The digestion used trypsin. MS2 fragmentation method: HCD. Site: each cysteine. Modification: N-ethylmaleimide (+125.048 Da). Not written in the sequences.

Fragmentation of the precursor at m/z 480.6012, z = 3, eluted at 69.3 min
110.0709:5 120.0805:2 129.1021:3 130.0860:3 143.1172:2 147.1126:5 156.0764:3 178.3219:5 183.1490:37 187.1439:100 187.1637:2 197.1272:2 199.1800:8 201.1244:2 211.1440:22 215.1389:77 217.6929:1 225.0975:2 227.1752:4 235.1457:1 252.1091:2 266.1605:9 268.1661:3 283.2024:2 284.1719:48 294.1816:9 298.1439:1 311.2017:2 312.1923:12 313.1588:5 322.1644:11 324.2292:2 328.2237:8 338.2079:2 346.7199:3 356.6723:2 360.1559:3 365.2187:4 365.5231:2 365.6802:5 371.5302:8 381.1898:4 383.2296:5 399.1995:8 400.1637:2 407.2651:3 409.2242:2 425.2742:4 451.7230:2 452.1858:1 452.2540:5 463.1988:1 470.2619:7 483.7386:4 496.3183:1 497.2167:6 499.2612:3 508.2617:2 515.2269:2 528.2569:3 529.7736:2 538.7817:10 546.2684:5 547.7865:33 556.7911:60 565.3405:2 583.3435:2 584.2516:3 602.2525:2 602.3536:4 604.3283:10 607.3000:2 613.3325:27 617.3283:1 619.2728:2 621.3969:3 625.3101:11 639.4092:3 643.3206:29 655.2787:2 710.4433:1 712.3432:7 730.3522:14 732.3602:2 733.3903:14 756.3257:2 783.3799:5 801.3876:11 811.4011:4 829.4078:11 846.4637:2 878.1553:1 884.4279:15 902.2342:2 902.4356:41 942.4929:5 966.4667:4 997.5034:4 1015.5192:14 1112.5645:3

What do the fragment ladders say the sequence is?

Converting the precursor at m/z 480.6012 (3+) to neutral mass gives 1438.782 Da.

Take water plus a proton (19.018) as the start and read the y series from the C-terminus:
y1 147.1126: +128.0948 = K
y2 284.1719: +137.0593 = H
y3 399.1995: +115.0276 = perhaps D
y4 546.2684: +147.0689 = F
y5 643.3206: +97.0522 = P
y6 730.3522: +87.0316 = S
y7 801.3876: +71.0354 = A
y8 902.4356: +101.0480 = T
y9 1015.5192: +113.0836 = L/I
y10 1112.5645: +97.0453 = P
Subtracting the last y ion from MH+: 327.22 = residues left unassigned

b ladder from the N-terminus, baseline proton = 1.007:
b2 215.1389: +214.1316 = a gap that could be L/I + T
b3 328.2237: +113.0848 = L/I
b4 425.2742: +97.0505 = P
b6 639.4092: +214.1350 = a gap that could be L/I + T
b7 710.4433: +71.0341 = A

These singly charged ions give only part of the sequence: [214.1316]LPLTASPF[115.0276]HK. L is written for L/I.

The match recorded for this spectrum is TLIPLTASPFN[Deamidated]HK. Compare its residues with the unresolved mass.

Gap 214.1316 -> TL (214.132)
Gap 115.0276 -> N[Deamidated] (115.027)
Peptide mass: 1438.782 Da (calculated).

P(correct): 99%
Annotation:
110.0709: imm. H
120.0805: imm. F
129.1021: y1-18
130.0860: y1-17
147.1126: y1
183.1490: internal IP-28
187.1439: a2
197.1272: b2-18
199.1800: internal LI-28
211.1440: internal IP
215.1389: b2
227.1752: internal LI
266.1605: y2-18
284.1719: y2
294.1816: internal PLT-18
312.1923: internal PLT
322.1644: y5^2
324.2292: internal LIP
328.2237: b3
356.6723: y6-18^2
360.1559: internal PFN[Deamidated]
365.6802: y6^2
371.5302: y10^3
381.1898: y3-18
383.2296: internal PLTA
399.1995: y3
400.1637: internal FN[Deamidated]H
407.2651: b4-18
409.2242: y11^3
425.2742: b4
451.7230: y8^2
470.2619: internal PLTAS
497.2167: internal PFN[Deamidated]H
499.2612: y9-18^2
508.2617: y9^2
528.2569: y4-18
546.2684: y4
547.7865: y10-18^2
556.7911: y10^2
604.3283: y11-18^2
613.3325: y11^2
621.3969: b6-18
639.4092: b6
643.3206: y5
710.4433: b7
712.3432: y6-18
730.3522: y6
783.3799: y7-18
801.3876: y7
884.4279: y8-18
902.4356: y8
997.5034: y9-18
1015.5192: y9
1112.5645: y10